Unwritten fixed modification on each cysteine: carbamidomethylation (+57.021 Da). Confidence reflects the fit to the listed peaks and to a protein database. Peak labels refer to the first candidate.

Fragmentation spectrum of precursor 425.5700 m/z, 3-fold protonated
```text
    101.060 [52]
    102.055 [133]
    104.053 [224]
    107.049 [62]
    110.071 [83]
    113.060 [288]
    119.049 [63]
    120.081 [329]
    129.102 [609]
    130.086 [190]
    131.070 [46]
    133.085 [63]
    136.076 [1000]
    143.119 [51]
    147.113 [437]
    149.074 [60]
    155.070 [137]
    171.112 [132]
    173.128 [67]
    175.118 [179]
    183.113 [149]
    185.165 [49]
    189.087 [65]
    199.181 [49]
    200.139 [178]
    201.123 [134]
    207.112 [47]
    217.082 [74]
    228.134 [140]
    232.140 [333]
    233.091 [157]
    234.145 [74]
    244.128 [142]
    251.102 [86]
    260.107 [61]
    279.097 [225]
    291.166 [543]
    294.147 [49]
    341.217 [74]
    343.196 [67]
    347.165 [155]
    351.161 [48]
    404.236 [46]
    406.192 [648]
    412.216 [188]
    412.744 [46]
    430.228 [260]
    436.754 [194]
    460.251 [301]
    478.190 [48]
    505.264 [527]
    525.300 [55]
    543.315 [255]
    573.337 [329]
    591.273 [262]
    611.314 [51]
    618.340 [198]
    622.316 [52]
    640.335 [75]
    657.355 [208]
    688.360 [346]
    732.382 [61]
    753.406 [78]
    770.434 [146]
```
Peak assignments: y1 = 147.113, y2 = 234.145, y3 = 291.166, y4 = 406.192, y5 = 505.264, y6 = 618.340, y7 = 732.382, b2 = 244.128, b3 = 343.196, b4 = 430.228, b5 = 543.315, b6 = 657.355, b7 = 770.434, y1-H2O = 129.102, y1-NH3 = 130.086, b4-H2O = 412.216, b5-H2O = 525.300, b6-NH3 = 640.335, b7-NH3 = 753.406, internal LNL = 341.217
Ranked matches:
* KDVSLNLVDGSK | 99%
Calculated mass: 1273.6878 Da
Backbone bonds with an ion: 10 of 11
Neutral mass: 1273.688 Da

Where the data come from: Proteins were proteolysed with trypsin. Spectra from Q Exactive HF, fragmentation method HCD.